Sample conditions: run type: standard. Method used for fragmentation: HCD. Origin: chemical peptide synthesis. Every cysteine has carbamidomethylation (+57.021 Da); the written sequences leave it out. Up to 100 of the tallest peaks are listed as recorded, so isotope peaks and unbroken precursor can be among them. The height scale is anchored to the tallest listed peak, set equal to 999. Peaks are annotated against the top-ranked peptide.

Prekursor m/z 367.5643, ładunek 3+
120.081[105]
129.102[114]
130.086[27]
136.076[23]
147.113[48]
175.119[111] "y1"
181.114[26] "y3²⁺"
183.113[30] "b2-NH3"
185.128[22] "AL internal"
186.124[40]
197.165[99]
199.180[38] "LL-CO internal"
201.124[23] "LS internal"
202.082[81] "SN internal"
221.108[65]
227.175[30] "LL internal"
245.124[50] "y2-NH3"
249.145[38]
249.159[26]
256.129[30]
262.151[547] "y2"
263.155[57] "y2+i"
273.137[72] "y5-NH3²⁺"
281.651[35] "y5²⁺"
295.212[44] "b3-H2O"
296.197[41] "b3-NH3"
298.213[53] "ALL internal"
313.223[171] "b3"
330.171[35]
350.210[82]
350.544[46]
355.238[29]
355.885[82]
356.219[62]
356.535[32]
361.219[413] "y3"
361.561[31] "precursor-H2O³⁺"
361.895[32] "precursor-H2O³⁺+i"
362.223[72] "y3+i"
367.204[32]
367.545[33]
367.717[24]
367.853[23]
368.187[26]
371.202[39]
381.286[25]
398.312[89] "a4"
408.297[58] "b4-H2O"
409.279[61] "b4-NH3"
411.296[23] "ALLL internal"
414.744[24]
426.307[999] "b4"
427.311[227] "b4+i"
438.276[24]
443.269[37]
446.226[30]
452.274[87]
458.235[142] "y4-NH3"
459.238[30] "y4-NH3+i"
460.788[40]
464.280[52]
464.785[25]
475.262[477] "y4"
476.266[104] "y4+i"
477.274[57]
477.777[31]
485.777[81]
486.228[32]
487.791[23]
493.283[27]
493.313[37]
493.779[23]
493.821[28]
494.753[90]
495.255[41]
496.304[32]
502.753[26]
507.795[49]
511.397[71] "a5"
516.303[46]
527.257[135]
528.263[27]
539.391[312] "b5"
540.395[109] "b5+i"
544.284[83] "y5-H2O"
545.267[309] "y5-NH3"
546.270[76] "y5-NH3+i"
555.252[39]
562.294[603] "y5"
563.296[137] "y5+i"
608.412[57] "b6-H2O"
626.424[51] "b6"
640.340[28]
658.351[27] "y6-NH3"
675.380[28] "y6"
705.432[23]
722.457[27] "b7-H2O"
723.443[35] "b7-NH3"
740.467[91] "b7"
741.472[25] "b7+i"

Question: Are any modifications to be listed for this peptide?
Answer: No, none.

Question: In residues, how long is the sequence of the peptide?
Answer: The peptide has 10 residues.

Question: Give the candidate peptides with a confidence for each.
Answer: KALLLSNVSR
P(correct): 99%

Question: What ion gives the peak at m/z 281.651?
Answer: The peak at m/z 281.651 is the ion y5²⁺, which here means the last 5 residues (SNVSR), charge 2+.